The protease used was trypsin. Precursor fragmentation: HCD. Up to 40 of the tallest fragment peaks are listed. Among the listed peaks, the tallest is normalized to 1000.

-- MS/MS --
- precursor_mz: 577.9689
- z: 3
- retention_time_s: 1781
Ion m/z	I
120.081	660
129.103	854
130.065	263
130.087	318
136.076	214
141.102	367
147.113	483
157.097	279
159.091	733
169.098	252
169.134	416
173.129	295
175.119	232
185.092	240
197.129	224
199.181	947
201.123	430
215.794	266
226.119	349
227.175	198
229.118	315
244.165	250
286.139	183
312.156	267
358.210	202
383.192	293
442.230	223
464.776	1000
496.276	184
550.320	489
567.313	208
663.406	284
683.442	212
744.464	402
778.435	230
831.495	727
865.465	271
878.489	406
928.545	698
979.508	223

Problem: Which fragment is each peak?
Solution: 129.103: y1-H2O, 130.087: y1-NH3, 141.102: a2, 147.113: y1, 159.091: imm. W, 169.098: b2, 286.139: VDA internal, 312.156: PVD internal, 383.192: b4, 496.276: PVDAL internal, 550.320: y5, 567.313: b6, 663.406: y6, 778.435: y7, 865.465: y8, 979.508: y9

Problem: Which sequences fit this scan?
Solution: APVDALWNSDISSTKK [confident, 99%]

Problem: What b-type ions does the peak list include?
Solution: b2, b4 and b6.

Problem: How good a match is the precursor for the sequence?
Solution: The m/z calculates to 577.9686, so the error is +0.6 ppm.